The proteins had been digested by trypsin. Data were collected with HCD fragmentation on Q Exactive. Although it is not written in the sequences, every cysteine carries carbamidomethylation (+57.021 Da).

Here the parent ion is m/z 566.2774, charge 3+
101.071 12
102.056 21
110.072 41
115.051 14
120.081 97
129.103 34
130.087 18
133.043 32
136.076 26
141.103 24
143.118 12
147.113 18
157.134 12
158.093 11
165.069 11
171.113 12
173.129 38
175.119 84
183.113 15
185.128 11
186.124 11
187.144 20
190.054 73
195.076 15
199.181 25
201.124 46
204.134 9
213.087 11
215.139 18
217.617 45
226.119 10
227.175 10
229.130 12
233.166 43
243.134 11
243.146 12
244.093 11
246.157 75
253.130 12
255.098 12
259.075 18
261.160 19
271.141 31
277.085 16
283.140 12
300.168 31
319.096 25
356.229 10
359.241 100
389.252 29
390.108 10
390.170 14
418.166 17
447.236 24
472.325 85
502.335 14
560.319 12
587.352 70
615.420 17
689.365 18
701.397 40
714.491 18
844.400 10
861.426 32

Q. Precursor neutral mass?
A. 1695.810 Da, from (m/z − 1.00728) × 3.

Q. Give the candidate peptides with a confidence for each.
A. GK[GG]FLEM[Oxidation]CNDLLAR - 0.99

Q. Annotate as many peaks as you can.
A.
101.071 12 unknown
102.056 21 imm. E
110.072 41 unknown
115.051 14 unknown
120.081 97 imm. F
129.103 34 unknown
130.087 18 unknown
133.043 32 imm. C(cam)
136.076 26 unknown
141.103 24 unknown
143.118 12 unknown
147.113 18 unknown
157.134 12 int(LA-CO)
158.093 11 y1-NH3
165.069 11 unknown
171.113 12 unknown
173.129 38 unknown
175.119 84 y1
183.113 15 unknown
185.128 11 int(LA)
186.124 11 unknown
187.144 20 unknown
190.054 73 unknown
195.076 15 unknown
199.181 25 int(LL-CO)
201.124 46 unknown
204.134 9 unknown
213.087 11 unknown
215.139 18 int(LE-CO)
217.617 45 unknown
226.119 10 unknown
227.175 10 int(LL)
229.130 12 y2-NH3
233.166 43 int(FL-CO)
243.134 11 int(LE)
243.146 12 unknown
244.093 11 unknown
246.157 75 y2
253.130 12 unknown
255.098 12 unknown
259.075 18 int(EM[Oxidation]-H2O)
261.160 19 int(FL)
271.141 31 unknown
277.085 16 int(EM[Oxidation])
283.140 12 b2-NH3
300.168 31 b2
319.096 25 unknown
356.229 10 unknown
359.241 100 y3
389.252 29 unknown
390.108 10 int(CND)
390.170 14 int(LEM[Oxidation])
418.166 17 unknown
447.236 24 b3
472.325 85 y4
502.335 14 unknown
560.319 12 b4
587.352 70 y5
615.420 17 unknown
689.365 18 b5
701.397 40 y6
714.491 18 unknown
844.400 10 y7-NH3
861.426 32 y7

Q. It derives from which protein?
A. Heat shock 70 kDa protein 4 (HSPA4, P34932), residues 304 to 316.

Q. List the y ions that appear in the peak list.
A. y1, y2, y3, y4, y5, y6 and y7.